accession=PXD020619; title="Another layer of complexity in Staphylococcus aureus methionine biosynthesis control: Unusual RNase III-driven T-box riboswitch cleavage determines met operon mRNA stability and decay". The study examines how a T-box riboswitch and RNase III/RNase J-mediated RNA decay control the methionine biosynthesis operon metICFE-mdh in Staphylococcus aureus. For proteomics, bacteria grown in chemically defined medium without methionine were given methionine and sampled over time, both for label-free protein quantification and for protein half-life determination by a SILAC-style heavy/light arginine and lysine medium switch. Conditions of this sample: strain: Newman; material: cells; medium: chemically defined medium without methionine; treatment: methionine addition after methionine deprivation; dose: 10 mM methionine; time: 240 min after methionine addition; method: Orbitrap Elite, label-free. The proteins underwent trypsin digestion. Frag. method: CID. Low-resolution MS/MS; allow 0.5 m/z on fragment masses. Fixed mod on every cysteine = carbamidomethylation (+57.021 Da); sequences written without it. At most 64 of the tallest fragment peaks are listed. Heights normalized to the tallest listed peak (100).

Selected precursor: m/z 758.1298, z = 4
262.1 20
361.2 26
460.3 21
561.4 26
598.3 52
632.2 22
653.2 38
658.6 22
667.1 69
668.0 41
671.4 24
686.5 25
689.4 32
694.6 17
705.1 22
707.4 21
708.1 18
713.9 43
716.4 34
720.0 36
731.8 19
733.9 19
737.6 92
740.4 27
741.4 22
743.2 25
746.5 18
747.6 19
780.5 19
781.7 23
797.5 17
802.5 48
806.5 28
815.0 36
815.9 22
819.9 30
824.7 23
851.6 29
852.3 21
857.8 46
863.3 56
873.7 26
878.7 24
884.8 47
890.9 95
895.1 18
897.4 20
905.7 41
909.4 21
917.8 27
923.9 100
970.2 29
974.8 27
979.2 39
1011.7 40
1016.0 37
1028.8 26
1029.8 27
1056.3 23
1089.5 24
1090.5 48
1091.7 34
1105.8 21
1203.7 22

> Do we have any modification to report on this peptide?
No, nothing to report.

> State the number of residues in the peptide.
Residues: 30.

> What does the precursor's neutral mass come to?
Multiplying (m/z − 1.00728) by 4 gives a neutral mass of 3028.490 Da.

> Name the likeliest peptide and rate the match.
GGHGSSPHMANDAIVAGSYFVTALQTVVSR
Assignment confidence: secure

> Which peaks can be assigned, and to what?
y2 at 262.1; y3 at 361.2; y4 at 460.3; y5 at 561.4; b20^3 at 653.2; b14^2 at 667.1; y6-H2O at 671.4; y6 at 689.4; b15-H2O^2 at 707.4; b15^2 at 716.4; b22^3 at 720.0; b17^2 at 780.5; y7 at 802.5; y8 at 873.7; b19^2 at 905.7; y9 at 974.8; b20^2 at 979.2; b21^2 at 1028.8; y20^2 at 1056.3; y11-NH3 at 1203.7

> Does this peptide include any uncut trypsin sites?
Count: 0.